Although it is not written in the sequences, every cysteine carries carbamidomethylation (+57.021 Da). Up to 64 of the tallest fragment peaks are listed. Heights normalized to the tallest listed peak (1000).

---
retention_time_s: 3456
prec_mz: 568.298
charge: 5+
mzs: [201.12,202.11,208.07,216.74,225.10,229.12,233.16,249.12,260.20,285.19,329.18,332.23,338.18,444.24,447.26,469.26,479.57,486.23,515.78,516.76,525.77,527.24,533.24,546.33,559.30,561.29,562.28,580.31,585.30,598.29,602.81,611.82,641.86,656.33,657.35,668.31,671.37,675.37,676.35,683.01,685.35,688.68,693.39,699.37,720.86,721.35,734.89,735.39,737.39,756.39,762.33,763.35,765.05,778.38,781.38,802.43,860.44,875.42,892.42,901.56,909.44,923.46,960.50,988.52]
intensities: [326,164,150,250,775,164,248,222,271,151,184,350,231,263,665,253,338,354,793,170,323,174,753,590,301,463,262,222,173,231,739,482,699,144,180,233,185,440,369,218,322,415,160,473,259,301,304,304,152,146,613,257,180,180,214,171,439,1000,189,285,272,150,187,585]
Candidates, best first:
1. SHIEIIHGYATFADGPRPTVEVN(+0.98)GKK, 0.95
Monoisotopic mass: 2836.4508 Da
Matched intensity: 47%
Backbone bonds with an ion: 16 of 25
Source protein: Glutathione reductase, mitochondrial (Gsr, P47791)
Taxon: Mus musculus
Observed mass: 2836.454 Da
Order taken from the database: S1-H2, E4-I5, H7-G8, G15-T19, G24-K26
Peak annotations: b2 at 225.10 | b11-H2O^2 at 602.81 | y12^2 at 641.86 | y4 at 447.26 | y5 at 546.33 | b11^2 at 611.82 | y13^2 at 699.37 | b10^2 at 561.29 | y6 at 675.37 | b19^3 at 688.68 | b12-H2O^2 at 676.35 | y3 at 332.23 | internal TV at 201.12 | b9^2 at 525.77 | b12^2 at 685.35 | y14^2 at 734.89 | y14^2 isotope at 735.39 | b8^2 at 444.24 | b3 at 338.18 | internal TF at 249.12 | b5 at 580.31 | y6-H2O^2 at 329.18 | b14^2 at 778.38 | y6-H2O at 657.35 | internal VE at 229.12 | b6 at 693.39

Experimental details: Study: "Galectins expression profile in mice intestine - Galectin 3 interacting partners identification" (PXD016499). Material from Mus musculus was analysed. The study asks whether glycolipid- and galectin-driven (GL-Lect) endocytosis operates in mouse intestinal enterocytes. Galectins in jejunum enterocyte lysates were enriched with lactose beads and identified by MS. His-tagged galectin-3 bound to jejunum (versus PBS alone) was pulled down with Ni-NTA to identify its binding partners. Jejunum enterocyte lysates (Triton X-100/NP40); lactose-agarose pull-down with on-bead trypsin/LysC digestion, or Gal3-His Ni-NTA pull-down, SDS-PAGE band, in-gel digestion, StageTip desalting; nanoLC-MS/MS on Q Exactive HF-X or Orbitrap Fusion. Experimental condition: strain: C57BL/6; material: jejunum enterocytes. Proteins were proteolysed with trypsin. The method of fragmentation was HCD.